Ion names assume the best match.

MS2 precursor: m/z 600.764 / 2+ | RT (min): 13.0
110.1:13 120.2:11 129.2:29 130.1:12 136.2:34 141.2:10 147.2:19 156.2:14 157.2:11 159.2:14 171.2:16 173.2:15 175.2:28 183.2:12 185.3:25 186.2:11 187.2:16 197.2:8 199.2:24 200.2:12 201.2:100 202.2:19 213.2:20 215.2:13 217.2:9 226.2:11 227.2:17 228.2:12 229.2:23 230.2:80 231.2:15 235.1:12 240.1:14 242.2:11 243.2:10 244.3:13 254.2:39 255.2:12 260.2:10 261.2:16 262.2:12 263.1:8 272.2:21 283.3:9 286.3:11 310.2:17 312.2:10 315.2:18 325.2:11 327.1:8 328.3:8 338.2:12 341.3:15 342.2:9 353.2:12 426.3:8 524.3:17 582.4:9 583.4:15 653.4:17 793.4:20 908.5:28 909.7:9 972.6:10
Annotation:
- y1, 175.2
- y2, 338.2
- y4, 524.3
- y5, 653.4
- y8, 972.6
- b2, 229.2
- a2, 201.2
- imm(Y), 136.2
Interpretation: DLDGM(+15.99)ESVYR [0.98]
Chemical formula: C49H77N13O20S | Calculated mass: 1199.5129 Da | Matched intensity: 22% | Bonds covered: 5 of 9 | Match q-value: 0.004 | Protein: Laminin subunit beta-2 (LOC726736, A0A7M7H5U2) | Location: 1753-1762 | Order not shown by the fragments: D1-L2, D3-M5, S7-V8

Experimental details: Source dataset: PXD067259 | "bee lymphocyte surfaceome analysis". The sample was sourced from Apis mellifera. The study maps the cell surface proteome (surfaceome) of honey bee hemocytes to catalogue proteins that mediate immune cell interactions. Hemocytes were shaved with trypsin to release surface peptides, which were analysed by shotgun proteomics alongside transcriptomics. Sample details: material: hemocytes; extract: cell-surface tryptic shaving peptides. The peptides result from digestion with trypsin. Instrument and fragmentation method: Orbitrap Exploris 240, HCD. Low-resolution MS/MS; allow 0.5 m/z on fragment masses.